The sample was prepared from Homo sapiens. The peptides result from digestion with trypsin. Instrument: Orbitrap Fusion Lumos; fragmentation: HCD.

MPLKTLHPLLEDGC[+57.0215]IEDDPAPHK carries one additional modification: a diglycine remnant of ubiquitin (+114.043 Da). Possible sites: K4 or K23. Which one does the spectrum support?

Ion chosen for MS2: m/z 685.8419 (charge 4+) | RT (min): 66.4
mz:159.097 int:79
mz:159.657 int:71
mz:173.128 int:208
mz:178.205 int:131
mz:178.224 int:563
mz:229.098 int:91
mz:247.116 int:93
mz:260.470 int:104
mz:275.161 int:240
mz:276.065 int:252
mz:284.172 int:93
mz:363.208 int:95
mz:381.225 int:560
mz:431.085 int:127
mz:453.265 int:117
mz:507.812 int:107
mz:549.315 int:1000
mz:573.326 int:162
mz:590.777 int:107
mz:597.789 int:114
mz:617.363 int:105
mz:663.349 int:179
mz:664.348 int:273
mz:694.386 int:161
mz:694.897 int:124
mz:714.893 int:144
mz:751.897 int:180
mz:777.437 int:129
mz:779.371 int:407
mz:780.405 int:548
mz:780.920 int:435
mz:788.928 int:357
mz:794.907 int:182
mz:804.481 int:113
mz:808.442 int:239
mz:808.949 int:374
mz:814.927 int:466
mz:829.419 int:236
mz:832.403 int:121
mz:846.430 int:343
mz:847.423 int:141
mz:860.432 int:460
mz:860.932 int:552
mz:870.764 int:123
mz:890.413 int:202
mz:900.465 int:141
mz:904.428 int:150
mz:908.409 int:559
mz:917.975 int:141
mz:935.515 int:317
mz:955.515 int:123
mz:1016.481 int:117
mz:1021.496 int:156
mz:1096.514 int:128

Result: site K4, MPLK[+114.0429]TLHPLLEDGC[+57.0215]IEDDPAPHK. The site that agrees with y3 at 381.225, y5 at 549.315 and y8 at 908.409 is K4 and not K23.

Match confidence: firm
Marked peaks: [(229.10, "b2"), (275.16, "y5^2"), (284.17, "y2"), (381.23, "y3"), (549.32, "y5"), (573.33, "b9^2"), (664.35, "y6"), (694.39, "b11^2"), (751.90, "b12^2"), (779.37, "y7"), (780.41, "b13^2"), (860.43, "b14^2"), (860.93, "b14^2 M+1"), (890.41, "y8-H2O"), (908.41, "y8"), (935.52, "b7"), (1021.50, "y9"), (1096.51, "b18^2")]